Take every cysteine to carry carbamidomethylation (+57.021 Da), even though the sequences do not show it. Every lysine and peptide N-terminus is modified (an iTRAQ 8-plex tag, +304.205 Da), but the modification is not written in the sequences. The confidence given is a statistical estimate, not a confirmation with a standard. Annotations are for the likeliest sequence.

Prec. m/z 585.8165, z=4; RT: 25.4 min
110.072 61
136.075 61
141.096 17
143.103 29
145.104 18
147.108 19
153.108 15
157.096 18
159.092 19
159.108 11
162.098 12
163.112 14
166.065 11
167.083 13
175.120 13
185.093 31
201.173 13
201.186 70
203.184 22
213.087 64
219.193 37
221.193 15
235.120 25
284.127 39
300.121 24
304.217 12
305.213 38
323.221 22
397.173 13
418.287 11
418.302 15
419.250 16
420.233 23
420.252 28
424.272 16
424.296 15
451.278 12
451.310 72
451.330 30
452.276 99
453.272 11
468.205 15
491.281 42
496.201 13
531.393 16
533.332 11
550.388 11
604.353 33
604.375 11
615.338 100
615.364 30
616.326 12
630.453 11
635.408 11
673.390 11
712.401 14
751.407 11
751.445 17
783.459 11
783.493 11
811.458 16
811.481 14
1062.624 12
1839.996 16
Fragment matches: imm(Y) at 136.075 | y1 at 451.310 | b1 at 452.276 | int PSPDA at 468.205 | int PDAPD at 496.201 | y2 at 550.388 | b2 at 615.338 | y9-17^2 at 616.326 | b3 at 712.401 | y4 at 751.445 | a4 at 783.459 | b4 at 811.458 | y7 at 1062.624
Hits:
1) FYPVPSPDAPDVSNVK | 90%
Formula: C94[13C]14H166N24[15N]2O31 | Monoisotopic mass: 2339.2623 Da | Matched intensity: 29% | Cleavages seen: 8 of 15 | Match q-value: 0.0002 | Protein match: Protein HEAT INTOLERANT 4-like (Ahy_A03g011942, A0A445DS70) | Position in protein: 283-298

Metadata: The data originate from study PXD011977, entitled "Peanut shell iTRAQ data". Organism of origin: Arachis hypogaea. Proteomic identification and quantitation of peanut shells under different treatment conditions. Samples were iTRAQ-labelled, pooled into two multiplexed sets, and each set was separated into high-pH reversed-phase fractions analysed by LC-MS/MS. Experimental condition: run type: fraction series; material: shell; extract: high-pH reversed-phase peptide fraction; itraq channels: mixed treatment conditions. Digestion was done with trypsin. MS/MS acquired on TripleTOF 5600.